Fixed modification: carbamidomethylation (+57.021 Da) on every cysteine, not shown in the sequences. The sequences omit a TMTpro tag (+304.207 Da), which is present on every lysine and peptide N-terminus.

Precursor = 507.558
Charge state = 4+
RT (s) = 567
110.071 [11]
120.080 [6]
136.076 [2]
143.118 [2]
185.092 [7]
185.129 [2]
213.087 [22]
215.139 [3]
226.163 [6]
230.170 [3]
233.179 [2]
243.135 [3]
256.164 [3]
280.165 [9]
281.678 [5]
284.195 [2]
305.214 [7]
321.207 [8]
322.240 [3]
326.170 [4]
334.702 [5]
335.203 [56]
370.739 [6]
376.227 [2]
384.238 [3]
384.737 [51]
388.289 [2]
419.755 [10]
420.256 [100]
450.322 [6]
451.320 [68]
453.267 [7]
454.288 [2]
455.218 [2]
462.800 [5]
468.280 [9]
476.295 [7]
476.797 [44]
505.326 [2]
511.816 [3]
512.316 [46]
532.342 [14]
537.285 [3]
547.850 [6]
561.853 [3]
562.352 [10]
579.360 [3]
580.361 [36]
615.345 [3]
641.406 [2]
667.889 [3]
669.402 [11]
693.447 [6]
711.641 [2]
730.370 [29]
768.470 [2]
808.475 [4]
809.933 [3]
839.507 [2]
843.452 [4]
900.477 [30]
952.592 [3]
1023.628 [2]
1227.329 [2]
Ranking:
1. LNHVAIAVPDLEK | secure
Elemental formula: C80[13C]14H157N19[15N]4O25
Theoretical neutral mass: 2026.2072 Da
Protein's organism: Homo sapiens
Stretches of unproven order: L1-N2
Assigned peaks:
110.071: immonium H
185.092: int PD-CO
185.129: int AI
213.087: int PD
215.139: int LE-CO
226.163: y1++
243.135: int LE
256.164: int AIA
281.678: y2-H2O++
284.195: int VAI
305.214: intact tag
326.170: int PDL
335.203: b3++
376.227: b4-NH3++
384.737: b4++
420.256: b5++
451.320: y1+
453.267: y5++
468.280: b6-NH3++
476.797: b6++
512.316: b7++
532.342: b2+
561.853: b8++
562.352: y2-H2O+
580.361: y2+
641.406: a3+
667.889: b10++
669.402: b3+
693.447: y3+
768.470: b4+
808.475: y4+
839.507: b5+
952.592: b6+
1023.628: b7+

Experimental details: Species sampled: Homo sapiens. Sample details: run type: fraction series; material: spinal cord tissue; extract: high-pH reversed-phase peptide fraction; fraction: 06. Proteins were cut into peptides with trypsin. The measurements used Orbitrap Astral as the mass spectrometer and HCD for fragmentation.